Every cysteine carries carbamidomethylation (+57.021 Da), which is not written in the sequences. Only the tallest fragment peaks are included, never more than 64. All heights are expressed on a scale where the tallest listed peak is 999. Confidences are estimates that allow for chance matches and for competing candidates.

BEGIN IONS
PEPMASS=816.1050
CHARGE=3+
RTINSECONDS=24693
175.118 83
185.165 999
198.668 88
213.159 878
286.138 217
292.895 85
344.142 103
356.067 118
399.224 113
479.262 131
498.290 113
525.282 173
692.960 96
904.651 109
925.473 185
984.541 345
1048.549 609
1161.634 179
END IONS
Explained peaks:
mz,ion
185.165,a2
213.159,b2
1048.549,y9
286.138,VDA internal
925.473,y16++
1161.634,y10
479.262,y4
498.290,b5
344.142,LDD internal
Likeliest peptide: IVVDAVTMLDDLLPLDMIGM[Oxidation]KK, probability 0.85; else IVVDAVTMLDDLLPLDM[Oxidation]IGMKK, probability 0.05
Elemental formula: C108H188N24O33S3 | Precursor error: -0.0 ppm | Matched intensity: 74% | Bonds covered: 6 of 21 | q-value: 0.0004

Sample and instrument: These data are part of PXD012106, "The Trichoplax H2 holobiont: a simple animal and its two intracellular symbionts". Origin (species): Trichoplax sp. H2. Conditions of this sample: material: whole animals. Proteins were proteolysed with trypsin. Note that the data were acquired on Q Exactive with HCD fragmentation.